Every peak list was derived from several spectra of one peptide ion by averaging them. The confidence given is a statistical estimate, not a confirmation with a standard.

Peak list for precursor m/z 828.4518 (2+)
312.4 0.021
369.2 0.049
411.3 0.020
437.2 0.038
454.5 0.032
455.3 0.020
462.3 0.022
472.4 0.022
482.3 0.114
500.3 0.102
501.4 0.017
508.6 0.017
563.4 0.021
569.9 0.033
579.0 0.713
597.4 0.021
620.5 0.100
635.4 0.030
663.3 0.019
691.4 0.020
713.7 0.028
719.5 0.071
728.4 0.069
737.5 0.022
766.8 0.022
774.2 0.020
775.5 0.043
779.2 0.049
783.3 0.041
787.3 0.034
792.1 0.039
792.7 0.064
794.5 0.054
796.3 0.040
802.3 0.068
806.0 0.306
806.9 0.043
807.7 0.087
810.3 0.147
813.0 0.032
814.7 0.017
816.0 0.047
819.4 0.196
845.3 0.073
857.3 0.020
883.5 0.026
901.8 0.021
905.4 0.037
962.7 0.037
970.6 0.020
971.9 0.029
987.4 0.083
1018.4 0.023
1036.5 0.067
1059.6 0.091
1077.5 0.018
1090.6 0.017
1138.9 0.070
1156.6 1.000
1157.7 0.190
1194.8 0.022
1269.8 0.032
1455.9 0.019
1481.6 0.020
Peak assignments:
369.2,b4-H2O
462.3,y4
472.4,a5
482.3,b5-H2O
500.3,b5
501.4,b5 M+1
563.4,y5
579.0,y12++
597.4,b6
620.5,y6
635.4,y13++
719.5,y7
728.4,y15++
819.4,p-H2O++
905.4,y9
962.7,y10
1036.5,b11
1059.6,y11
1156.6,y12
1157.7,y12 M+1
1194.8,b13
1269.8,y13
Assignment: TVADLPPGSVVGTSSIR (high, 99%)
Modifications: none | Theoretical neutral mass: 1654.8890 Da | Cleavages seen: 10 of 16 | Protein: Porphobilinogen deaminase (hem3, Q09899) | Residues: 122-138 | Residues whose order the peaks leave open: T1-V2, A3-D4, S9-V10, S14-R17

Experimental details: Origin (species): Schizosaccharomyces pombe. Method used for fragmentation: CID. The fragment scans are low resolution (about ±0.5 m/z).